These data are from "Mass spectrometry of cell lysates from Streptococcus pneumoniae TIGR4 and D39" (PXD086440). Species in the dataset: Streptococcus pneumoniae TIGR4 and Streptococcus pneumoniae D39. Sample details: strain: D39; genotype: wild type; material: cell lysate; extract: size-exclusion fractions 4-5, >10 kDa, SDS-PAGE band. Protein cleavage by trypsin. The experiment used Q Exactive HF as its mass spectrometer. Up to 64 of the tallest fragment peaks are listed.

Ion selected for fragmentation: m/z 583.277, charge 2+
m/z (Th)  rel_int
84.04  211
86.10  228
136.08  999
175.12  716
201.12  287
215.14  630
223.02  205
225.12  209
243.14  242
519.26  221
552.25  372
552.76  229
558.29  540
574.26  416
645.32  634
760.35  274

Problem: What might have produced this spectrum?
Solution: ELYDSPSAQR
Estimated confidence: almost certain, 99%
Next best: -

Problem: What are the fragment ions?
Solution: 175.12 y1, 558.29 y5, 645.32 y6, 760.35 y7, 243.14 b2, 225.12 b2-H2O, 215.14 a2, 574.26 parent-H2O++, 84.04 imm E-H2O, 86.10 imm L/I, 136.08 imm Y

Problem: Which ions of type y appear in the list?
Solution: y1, y5, y6 and y7.

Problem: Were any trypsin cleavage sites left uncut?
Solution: No missed sites.

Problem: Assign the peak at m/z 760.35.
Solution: mz=760.35; ion=y7; description=the last 7 residues (DSPSAQR), charge 1+